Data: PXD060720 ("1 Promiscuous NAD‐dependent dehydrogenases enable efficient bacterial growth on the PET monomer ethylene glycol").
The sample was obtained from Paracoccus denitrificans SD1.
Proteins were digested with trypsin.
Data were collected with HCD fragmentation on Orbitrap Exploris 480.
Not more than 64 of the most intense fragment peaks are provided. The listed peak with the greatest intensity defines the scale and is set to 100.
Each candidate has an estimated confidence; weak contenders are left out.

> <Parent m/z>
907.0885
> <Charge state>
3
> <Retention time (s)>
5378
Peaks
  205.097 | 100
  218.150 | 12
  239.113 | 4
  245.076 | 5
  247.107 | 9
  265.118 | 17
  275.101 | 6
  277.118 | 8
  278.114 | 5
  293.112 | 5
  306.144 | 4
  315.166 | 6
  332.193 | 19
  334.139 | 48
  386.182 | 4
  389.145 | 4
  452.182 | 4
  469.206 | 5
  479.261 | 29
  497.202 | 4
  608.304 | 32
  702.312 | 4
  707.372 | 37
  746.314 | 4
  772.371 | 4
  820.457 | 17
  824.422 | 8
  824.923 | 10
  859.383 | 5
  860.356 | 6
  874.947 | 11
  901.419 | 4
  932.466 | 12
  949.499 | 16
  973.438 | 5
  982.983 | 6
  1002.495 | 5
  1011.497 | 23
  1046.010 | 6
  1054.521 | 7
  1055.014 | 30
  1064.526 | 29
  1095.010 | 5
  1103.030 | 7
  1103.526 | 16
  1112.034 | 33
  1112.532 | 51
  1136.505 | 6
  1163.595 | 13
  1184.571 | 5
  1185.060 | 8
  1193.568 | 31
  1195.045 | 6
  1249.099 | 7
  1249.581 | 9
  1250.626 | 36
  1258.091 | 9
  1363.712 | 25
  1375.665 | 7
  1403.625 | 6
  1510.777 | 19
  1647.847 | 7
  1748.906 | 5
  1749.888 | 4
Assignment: GFEYNSGTN[Deamidated]THFLSVDEIVEFNAK
Certainty: high
Formula: C122H175N29O42 | Monoisotopic mass: 2718.2449 Da | Error: -0.5 ppm | Share of listed intensity explained: 89% | Protein match: Polysaccharide biosynthesis protein CapD (Pden_0093, A1AY66) | Protein positions: 307-330 | Observed mass: 2718.244 Da
Assignments: 218.15 is y2 | 332.19 is y3 | 479.26 is y4 | 608.30 is y5 | 707.37 is y6 | 820.46 is y7 | 949.50 is y8 | 1064.53 is y9 | 1163.60 is y10 | 1250.63 is y11 | 1363.71 is y12 | 1510.78 is y13 | 1647.85 is y14 | 824.42 is y14++ | 874.95 is y15++ | 932.47 is y16++ | 982.98 is y17++ | 1011.50 is y18++ | 1055.01 is y19++ | 1112.03 is y20++ | 1193.57 is y21++ | 1258.09 is y22++ | 205.10 is b2 | 334.14 is b3 | 497.20 is b4 | 315.17 is y3-NH3 | 1002.50 is y18-H2O++ | 1046.01 is y19-H2O++ | 1103.03 is y20-H2O++ | 1103.53 is y20-NH3++ | 1185.06 is y21-NH3++ | 1249.58 is y22-NH3++ | 306.14 is a3 | 469.21 is a4 | 901.42 is precursor-NH3+++ | 239.11 is internal TH | 245.08 is internal DE | 265.12 is internal EY-CO | 275.10 is internal EY-H2O | 277.12 is internal FE | 278.11 is internal YN | 293.11 is internal EY | 386.18 is internal THF | 824.92 is y14++ isotope | 1112.53 is y20++ isotope